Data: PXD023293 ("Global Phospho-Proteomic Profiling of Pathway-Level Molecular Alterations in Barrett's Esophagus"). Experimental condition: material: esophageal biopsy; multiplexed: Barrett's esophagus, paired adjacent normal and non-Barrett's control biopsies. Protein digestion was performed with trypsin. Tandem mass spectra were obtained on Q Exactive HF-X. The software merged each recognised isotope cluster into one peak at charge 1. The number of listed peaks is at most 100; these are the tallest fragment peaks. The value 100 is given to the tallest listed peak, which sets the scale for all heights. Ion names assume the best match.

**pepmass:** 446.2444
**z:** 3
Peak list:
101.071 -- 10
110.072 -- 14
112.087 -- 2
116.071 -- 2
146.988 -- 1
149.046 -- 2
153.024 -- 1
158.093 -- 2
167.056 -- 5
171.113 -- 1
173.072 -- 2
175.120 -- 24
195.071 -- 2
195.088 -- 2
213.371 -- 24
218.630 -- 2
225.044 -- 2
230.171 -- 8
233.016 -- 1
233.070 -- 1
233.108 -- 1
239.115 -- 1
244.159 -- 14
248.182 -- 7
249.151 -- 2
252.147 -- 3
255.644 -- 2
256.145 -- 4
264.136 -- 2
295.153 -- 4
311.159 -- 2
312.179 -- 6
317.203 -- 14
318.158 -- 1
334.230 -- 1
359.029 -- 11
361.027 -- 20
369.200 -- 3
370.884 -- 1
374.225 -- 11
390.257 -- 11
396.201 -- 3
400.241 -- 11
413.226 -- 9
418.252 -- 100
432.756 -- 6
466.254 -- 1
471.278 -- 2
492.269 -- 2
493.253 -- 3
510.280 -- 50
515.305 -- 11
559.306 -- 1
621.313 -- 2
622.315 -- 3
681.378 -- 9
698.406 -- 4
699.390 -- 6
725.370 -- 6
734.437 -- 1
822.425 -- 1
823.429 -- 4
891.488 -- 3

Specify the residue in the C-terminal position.
Arginine (R).

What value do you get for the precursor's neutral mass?
It is 1335.711 Da, since (m/z − 1.00728) × 3 gives that value.

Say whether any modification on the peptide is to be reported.
Yes, as follows: a TMT 6/10/11-plex tag on the N-terminus.

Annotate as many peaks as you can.
| m/z | ion |
|---|---|
| 175.12 | y1 +R |
| 312.18 | y2 +H |
| 413.23 | y3 +T |
| 510.28 | y4 +P |
| 255.64 | y4²⁺ |
| 725.37 | y6 +SQ |
| 822.43 | y7 +P |
| 317.20 | b1 +(+229.16)-S |
| 418.25 | b2 +T |
| 515.31 | b3 +P |
| 699.39 | b5 +PS |
| 158.09 | y1-NH3 |
| 295.15 | y2-NH3 |
| 396.20 | y3-NH3 |
| 492.27 | y4-H2O |
| 493.25 | y4-NH3 |
| 621.31 | y5-NH3 |
| 311.16 | y5-NH3²⁺ |
| 400.24 | b2-H2O |
| 681.38 | b5-H2O |
| 390.26 | a2 |
| 239.12 | internal TH |
| 101.07 | imm Q |
| 110.07 | imm H |
| 112.09 | imm R-NH3 |
| 230.17 | tag ion |

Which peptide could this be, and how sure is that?
(+229.16)-STPPSQPTHR
Match probability: 99%

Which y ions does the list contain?
y1, y2, y3, y4, y6 and y7.

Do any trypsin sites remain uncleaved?
No missed cleavages.